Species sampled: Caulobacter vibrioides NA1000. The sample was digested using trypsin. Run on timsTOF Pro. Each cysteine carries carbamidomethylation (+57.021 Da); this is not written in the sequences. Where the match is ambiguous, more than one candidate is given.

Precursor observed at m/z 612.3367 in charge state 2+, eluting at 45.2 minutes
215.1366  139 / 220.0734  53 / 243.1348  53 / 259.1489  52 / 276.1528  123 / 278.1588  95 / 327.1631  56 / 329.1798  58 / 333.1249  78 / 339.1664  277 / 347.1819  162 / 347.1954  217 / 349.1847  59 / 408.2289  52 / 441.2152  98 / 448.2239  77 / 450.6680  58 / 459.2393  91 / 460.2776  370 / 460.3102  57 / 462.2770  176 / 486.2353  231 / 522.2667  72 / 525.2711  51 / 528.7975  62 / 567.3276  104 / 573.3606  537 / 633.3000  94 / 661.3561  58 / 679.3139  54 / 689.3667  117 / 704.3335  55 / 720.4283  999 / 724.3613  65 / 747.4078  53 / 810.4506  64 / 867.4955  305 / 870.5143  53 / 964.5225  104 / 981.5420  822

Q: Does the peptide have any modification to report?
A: Modifications to report: none.

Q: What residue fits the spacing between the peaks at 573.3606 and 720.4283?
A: Gap 147.0677: phenylalanine (F), residue mass 147.0684.

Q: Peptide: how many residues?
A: Its length is 10 residues.

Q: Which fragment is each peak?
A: y2 276.1528, y3 347.1954, y4 460.2776, y5 573.3606, y6 720.4283, y7 867.4955, y8 981.5420, b2 243.1348, y8-NH3 964.5225, b3-H2O 339.1664, b4-H2O 486.2353, b5-H2O 633.3000, a2 215.1366, a3 329.1798, internal FFL 408.2289

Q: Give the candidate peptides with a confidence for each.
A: EINFFLLAEK, near certain

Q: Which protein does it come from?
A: Probable GTP-binding protein EngB (engB, B8H1E7), residues 92 to 101.